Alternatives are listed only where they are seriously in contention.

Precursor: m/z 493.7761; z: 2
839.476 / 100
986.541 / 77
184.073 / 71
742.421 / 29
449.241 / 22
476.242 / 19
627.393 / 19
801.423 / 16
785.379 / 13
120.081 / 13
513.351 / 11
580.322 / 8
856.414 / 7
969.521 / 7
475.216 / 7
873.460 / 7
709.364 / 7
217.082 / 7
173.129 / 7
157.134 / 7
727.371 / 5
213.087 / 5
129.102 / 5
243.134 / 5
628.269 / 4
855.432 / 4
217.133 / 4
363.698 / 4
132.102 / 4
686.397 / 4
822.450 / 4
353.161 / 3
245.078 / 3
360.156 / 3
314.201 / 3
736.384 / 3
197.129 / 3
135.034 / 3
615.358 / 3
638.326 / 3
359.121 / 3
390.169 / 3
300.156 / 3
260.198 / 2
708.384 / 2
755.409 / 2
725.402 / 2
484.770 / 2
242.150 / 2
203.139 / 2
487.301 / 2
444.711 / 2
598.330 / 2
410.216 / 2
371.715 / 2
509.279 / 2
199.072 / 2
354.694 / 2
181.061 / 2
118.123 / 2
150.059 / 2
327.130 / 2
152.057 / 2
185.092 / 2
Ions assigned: y1 (132.102); y2 (260.198); y4 (513.351); y5 (627.393); y5 2+ (314.201); y6 (742.421); y6 2+ (371.715); y7 (839.476); b3 (360.156); y7-NH3 (822.450); a2 (217.133); precursor-H2O 2+ (484.770); precursor (986.541); internal-PDN (327.130); internal-PDNPRK (708.384); imm. F (120.081)
Assignment: FPDNPRKL
Estimated confidence: 99%
Calculated mass: 985.5345 Da | Mass error: +3.2 ppm | Bond coverage: 6 of 7 | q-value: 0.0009 | Protein: WD repeat domain phosphoinositide-interacting protein 4 (WDR45, Q9Y484) | Protein's organism: Homo sapiens | Order not fixed by the main ion series: P5-R6

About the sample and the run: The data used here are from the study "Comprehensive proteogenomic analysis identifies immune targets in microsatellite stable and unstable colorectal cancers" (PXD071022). The sample is from Homo sapiens. The sample: material: primary tumor tissue (rectum); clinical group: rectum adenocarcinoma; extract: HLA class I peptides (W6/32 immunoprecipitation). The peptides went into the measurement without being digested by a protease. The peptides were measured on Orbitrap Ascend.